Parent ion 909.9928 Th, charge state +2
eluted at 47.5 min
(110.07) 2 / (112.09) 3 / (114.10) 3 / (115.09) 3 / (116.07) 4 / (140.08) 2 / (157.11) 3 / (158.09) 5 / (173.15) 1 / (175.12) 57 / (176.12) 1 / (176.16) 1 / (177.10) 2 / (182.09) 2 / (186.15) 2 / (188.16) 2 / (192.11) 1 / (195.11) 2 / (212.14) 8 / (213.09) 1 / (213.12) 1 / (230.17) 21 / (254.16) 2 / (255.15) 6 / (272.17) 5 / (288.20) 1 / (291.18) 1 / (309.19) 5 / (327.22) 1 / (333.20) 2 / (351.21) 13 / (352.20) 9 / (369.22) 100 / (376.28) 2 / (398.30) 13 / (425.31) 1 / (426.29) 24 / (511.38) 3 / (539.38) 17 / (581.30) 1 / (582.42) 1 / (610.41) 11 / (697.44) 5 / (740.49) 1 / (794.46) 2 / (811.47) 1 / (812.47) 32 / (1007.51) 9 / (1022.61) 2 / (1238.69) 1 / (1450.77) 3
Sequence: (tmt)-PVLASDPLSEPDPPR (99%)
Elemental formula: C78[13C]4H132N19[15N]O26
Calculated monoisotopic mass: 1817.9726 Da
Error: -0.9 ppm
Matched intensity: 87%
Backbone bonds with an ion: 11 of 14
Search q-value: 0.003
Protein's organism: Mus musculus
Observed mass: 1817.971 Da
Residues the ladder does not order: P7-L8, S9-E10, P11-D12
Interpreted peaks: 369.22 -> y3; 175.12 -> y1; 812.47 -> b6; 426.29 -> b2; 230.17 -> whole tag; 539.38 -> b3; 351.21 -> y3-H2O; 398.30 -> a2; 610.41 -> b4; 352.20 -> y3-NH3; 1007.51 -> y9; 255.15 -> y2-NH3; 158.09 -> y1-NH3; 272.17 -> y2; 697.44 -> b5; 112.09 -> immonium R-NH3; 511.38 -> a3; 157.11 -> y1-H2O; 1450.77 -> b12; 195.11 -> int(PP); 1022.61 -> b8; 254.16 -> y2-H2O; 794.46 -> b6-H2O; 1238.69 -> b10; 581.30 -> y5; 582.42 -> a4; 213.09 -> int(DP); 327.22 -> b1

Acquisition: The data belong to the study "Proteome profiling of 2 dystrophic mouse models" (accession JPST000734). The sample is from Mus musculus. Sample conditions: strain: C57BL/6 background; material: tibialis anterior muscle; health: mixed: healthy and Duchenne muscular dystrophy models; multiplexed genotypes: wild type, mdx, mdx52 (3 mice each); fraction: IEF fraction 14. Protein digestion was performed with trypsin. Note that the data were acquired on Q Exactive with HCD fragmentation.